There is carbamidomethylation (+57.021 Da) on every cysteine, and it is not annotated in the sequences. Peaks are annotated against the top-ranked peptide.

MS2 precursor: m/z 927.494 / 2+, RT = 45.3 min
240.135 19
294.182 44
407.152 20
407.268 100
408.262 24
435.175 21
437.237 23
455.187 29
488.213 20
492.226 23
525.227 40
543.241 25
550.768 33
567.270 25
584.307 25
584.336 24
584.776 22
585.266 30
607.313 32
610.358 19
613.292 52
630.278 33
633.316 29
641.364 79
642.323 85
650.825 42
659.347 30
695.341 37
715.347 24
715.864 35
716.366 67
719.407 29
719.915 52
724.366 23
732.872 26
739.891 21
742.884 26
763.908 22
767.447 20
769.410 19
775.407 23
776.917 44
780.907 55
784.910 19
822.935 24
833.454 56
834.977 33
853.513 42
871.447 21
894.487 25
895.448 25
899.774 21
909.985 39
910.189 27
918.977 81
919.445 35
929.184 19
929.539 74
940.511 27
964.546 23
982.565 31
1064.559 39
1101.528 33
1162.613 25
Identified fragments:
- y2, 294.182
- y3, 407.268
- y5, 641.364
- y7, 853.513
- y8, 982.565
- y12(2+), 719.407
- y13(2+), 776.917
- y14(2+), 833.454
- b10(2+), 550.768
- b11(2+), 607.313
- b12(2+), 650.825
- b13(2+), 724.366
- b14(2+), 780.907
- y8-18, 964.546
- b9-18(2+), 492.226
- b12-17(2+), 642.323
- b13-18(2+), 715.347
- b13-17(2+), 715.864
- prec-17(2+), 918.977
Possible identities:
1. GMLDNVNKEVISFLFK - firm
Modified residues: none
Formula: C85H136N20O24S
Monoisotopic mass: 1852.9757 Da
Bond coverage: 10 of 15
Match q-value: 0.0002
Precursor neutral mass: 1852.973 Da
Residues the ladder does not order: G1-M2, N5-K8, F15-K16

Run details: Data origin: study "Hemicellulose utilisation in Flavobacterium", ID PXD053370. Source species: Flavobacterium sp. F52. Experimental condition: strain: DSM2064 (UW101); material: whole cells; medium: minimal A medium with xyloglucan. The protein sample was treated with trypsin for digestion. Instrument of acquisition: Orbitrap Fusion.